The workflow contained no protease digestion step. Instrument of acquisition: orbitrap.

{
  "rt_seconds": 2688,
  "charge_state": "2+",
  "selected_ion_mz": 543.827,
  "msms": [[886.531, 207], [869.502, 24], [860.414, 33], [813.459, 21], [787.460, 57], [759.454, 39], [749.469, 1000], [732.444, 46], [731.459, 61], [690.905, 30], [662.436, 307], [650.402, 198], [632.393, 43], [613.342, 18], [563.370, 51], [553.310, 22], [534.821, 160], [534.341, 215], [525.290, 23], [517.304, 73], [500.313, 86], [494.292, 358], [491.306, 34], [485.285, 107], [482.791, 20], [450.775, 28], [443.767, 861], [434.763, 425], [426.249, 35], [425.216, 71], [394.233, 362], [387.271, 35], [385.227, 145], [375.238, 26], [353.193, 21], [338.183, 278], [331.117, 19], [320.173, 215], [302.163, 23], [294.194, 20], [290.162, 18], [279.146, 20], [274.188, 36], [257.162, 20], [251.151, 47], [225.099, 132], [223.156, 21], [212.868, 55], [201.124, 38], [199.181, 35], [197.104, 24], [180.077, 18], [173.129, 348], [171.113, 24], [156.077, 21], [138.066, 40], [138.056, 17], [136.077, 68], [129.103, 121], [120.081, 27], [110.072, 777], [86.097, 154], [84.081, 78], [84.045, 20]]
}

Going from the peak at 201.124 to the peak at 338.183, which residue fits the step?
The gap amounts to 137.059; the matching residue is histidine (H) at residue mass 137.059.

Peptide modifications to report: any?
No, none to report.

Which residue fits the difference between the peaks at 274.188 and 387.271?
The separation is 113.083, consistent with leucine or isoleucine (L/I) at residue mass 113.084.

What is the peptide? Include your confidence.
SLHSKFIRV
Estimated confidence: 0.90
Other candidates: SLHSKLFRV [0.05]
The evidence is split between these peptides.

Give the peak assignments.
imm K-NH3 84.08, imm L/I 86.10, imm H 110.07, imm F 120.08, a2 173.13, HS-CO internal 197.10, b2 201.12, LH-CO internal 223.16, HS internal 225.10, LH internal 251.15, y2-NH3 257.16, y2 274.19, b3-H2O 320.17, b3 338.18, HSK internal 353.19, y6++ 375.24, y3 387.27, b4 425.22, y7-H2O++ 434.76, y7++ 443.77, b8++ 485.29, y8-H2O++ 491.31, y8++ 500.31, y4 534.34, parent-H2O++ 534.82, b5 553.31, y5 662.44, y6-H2O 731.46, y6-NH3 732.44, y6 749.47, b7 813.46, y7-NH3 869.50, y7 886.53

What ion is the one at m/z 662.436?
m/z 662.436: y5, the last 5 residues (KFIRV), charge 1+.